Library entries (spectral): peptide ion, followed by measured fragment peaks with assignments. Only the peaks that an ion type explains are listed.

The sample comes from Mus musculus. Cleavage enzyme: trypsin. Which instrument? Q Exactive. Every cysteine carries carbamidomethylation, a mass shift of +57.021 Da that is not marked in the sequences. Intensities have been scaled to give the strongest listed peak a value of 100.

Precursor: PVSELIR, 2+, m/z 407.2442
pk 158.092 1 (y1-NH3)
pk 169.133 45 (a2)
pk 175.118 12 (y1)
pk 197.128 7 (b2)
pk 199.179 2 (int. LI-CO)
pk 217.081 5 (int. SE)
pk 227.175 1 (int. LI)
pk 271.175 6 (y2-NH3)
pk 288.201 2 (y2)
pk 298.140 2 (int. VSE-H2O)
pk 316.149 2 (int. VSE)
pk 330.165 9 (int. SEL)
pk 384.259 3 (y3-NH3)
pk 401.285 9 (y3)
pk 429.232 2 (int. VSEL)
pk 530.328 6 (y4)
pk 599.346 2 (y5-H2O)
pk 600.331 2 (y5-NH3)
pk 617.359 100 (y5)
pk 698.416 4 (y6-H2O)
pk 699.408 2 (y6-NH3)
pk 716.427 53 (y6)
Confidence in the match: 99%